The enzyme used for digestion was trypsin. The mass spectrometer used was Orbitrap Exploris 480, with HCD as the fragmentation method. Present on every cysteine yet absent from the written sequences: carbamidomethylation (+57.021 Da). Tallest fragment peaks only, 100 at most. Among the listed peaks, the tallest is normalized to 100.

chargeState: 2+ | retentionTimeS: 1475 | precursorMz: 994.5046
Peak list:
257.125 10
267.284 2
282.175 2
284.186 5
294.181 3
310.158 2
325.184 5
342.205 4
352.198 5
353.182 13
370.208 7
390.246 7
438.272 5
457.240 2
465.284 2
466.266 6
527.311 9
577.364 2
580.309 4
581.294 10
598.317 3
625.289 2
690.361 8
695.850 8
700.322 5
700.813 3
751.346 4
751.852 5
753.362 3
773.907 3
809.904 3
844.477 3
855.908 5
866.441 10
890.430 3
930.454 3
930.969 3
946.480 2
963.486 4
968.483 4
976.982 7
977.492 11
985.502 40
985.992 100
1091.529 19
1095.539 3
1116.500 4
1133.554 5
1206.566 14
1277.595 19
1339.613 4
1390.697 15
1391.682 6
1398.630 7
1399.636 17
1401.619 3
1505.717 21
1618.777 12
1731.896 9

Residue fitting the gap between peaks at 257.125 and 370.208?
They sit 113.083 apart, and that matches leucine or isoleucine (L/I) (residue mass 113.084).

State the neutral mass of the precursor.
Result 1986.995 Da; calc: (m/z − 1.00728) × 2.

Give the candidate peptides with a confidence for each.
QQLIDLADQCLYHSKR
Posterior probability: 99%

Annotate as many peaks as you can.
{"257.125": "b2", "342.205": "int LID", "352.198": "b3-H2O", "353.182": "b3-NH3", "370.208": "b3", "390.246": "y3", "465.284": "b4-H2O", "466.266": "b4-NH3", "527.311": "y4", "580.309": "b5-H2O", "581.294": "b5-NH3", "598.317": "b5", "690.361": "y5", "695.850": "y11^2+", "753.362": "y12^2+", "809.904": "y13^2+", "866.441": "y14^2+", "963.486": "y7", "985.502": "precursor-H2O^2+", "985.992": "precursor-NH3^2+", "1091.529": "y8", "1206.566": "y9", "1277.595": "y10", "1390.697": "y11", "1505.717": "y12", "1618.777": "y13", "1731.896": "y14"}

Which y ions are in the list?
y3, y4, y5, y7, y8, y9, y10, y11, y12, y13 and y14.

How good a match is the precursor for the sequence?
Theory gives m/z 994.5045; the error is then +0.1 ppm.

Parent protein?
diguanylate cyclase (HNV28_36875, A0A7Y4IR32), residues 682 to 697; number of other genes with the same peptide: 1.